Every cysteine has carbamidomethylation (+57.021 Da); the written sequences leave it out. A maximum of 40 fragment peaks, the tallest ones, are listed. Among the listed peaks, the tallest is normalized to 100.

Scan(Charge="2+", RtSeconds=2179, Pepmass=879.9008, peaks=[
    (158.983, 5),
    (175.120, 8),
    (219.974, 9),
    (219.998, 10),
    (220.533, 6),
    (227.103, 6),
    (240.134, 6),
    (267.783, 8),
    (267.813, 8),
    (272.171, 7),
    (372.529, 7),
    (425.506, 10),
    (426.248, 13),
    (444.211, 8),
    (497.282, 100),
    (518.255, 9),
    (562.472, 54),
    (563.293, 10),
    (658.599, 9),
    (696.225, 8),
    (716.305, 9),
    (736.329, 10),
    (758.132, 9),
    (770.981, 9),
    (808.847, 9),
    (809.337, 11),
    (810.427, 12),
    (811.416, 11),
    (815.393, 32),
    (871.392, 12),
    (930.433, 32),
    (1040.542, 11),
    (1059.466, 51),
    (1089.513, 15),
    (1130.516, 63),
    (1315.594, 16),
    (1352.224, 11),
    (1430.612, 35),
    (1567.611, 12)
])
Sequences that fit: {"LGSAN(+0.98)GQAEDGGSSTGPPR": "very strong, 99%"}
Theoretical neutral mass: 1757.7816 Da
Explained intensity: 42%
From protein: Rho guanine nucleotide exchange factor 18 (ARHGEF18, Q6ZSZ5)
Protein positions: 890-908
Order taken from the database: L1-A4, G6-Q7, G11-T15, G16-P17
Ions assigned: 175.120 y1+ | 272.171 y2+ | 426.248 y4+ | 815.393 y9+ | 930.433 y10+ | 1059.466 y11+ | 1130.516 y12+ | 1315.594 y14+ | 1430.612 y15+ | 444.211 b5+ | 240.134 b3-H2O+ | 871.392 precursor-NH3++

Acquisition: The sample was prepared from Homo sapiens. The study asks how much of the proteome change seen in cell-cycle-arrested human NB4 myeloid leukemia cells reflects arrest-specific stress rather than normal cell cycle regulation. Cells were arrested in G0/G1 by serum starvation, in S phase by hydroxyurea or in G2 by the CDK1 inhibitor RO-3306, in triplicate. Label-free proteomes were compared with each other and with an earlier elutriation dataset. The sample: strain: NB4; material: cells; medium: RPMI-1640; method: label-free nanoLC-MS/MS, Q Exactive, Top10 HCD. The experiment used HCD for fragmentation.